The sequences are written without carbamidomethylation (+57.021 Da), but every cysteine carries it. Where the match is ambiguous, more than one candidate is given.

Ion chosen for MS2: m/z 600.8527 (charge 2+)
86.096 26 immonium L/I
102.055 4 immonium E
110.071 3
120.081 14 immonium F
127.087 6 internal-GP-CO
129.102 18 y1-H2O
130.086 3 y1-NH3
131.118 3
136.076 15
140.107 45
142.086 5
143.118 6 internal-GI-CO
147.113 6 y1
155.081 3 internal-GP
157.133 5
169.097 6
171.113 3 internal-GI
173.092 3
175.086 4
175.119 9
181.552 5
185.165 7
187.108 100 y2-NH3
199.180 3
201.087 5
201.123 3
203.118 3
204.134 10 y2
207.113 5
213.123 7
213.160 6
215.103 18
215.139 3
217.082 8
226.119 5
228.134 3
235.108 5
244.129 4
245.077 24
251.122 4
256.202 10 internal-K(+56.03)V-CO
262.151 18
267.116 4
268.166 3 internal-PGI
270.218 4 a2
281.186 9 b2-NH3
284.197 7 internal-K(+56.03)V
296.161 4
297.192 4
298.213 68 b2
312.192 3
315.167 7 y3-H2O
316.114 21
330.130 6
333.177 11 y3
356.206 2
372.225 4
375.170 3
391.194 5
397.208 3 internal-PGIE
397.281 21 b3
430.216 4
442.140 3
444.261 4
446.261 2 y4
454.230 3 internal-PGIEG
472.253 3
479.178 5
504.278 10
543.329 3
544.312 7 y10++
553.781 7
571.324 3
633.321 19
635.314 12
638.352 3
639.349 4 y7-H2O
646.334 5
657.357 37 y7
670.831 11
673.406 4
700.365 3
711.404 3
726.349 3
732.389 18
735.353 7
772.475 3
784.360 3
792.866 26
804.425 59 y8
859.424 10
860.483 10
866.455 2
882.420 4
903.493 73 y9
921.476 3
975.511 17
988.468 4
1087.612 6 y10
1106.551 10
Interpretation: IK(+56.03)VFGPGIEGK
Assignment confidence: 0.90
Modifications: propionylation on K2 | Molecular formula: C57H93N13O15 | Precursor error: -0.5 ppm | Intensity explained: 51% | Cleavages seen: 8 of 10 | From protein: Filamin-B (FLNB, O75369) | Position in protein: 1231-1241 | Measured neutral mass: 1199.691 Da

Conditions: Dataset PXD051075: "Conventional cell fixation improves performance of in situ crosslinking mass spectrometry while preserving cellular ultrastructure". Species listed for the study: Escherichia coli and Homo sapiens. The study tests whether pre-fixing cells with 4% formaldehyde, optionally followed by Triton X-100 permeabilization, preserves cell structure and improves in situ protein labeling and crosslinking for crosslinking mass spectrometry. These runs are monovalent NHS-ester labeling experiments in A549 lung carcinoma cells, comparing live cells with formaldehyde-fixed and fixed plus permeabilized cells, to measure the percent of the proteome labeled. Experimental condition: strain: A549; material: cells; treatment: 4% formaldehyde fixation; dose: 1 mM labeling reagent; time: 30 min labeling; medium: Ham's F-12K with 10% FBS. The digest was prepared with trypsin. The spectra come from Orbitrap Eclipse, and fragmentation was by HCD.